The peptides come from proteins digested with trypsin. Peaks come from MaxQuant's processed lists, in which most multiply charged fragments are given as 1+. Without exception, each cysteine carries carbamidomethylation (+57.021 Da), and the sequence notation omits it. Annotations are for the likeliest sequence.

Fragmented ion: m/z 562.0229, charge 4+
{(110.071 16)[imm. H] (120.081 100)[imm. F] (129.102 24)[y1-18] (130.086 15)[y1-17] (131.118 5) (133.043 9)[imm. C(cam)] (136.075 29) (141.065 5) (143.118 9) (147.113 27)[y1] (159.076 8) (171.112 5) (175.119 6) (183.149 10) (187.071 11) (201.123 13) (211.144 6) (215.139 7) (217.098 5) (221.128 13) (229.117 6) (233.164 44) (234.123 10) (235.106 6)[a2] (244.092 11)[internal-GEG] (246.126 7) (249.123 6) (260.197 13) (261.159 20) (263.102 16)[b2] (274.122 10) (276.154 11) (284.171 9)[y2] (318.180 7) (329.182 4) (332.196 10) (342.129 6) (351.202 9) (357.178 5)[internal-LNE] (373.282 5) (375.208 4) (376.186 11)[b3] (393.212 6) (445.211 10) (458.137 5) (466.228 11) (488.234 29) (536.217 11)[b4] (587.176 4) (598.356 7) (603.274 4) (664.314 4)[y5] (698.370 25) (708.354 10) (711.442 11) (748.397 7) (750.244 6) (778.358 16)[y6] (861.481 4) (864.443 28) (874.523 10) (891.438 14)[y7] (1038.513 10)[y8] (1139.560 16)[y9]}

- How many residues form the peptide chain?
  19 residues.

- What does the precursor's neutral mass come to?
  Applying (m/z − 1.00728) × 4 yields 2244.062 Da.

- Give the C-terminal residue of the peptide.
  Lysine, i.e. K.

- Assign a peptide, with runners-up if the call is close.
  #1 FDLCITGEGLTFLNENHHK [0.99]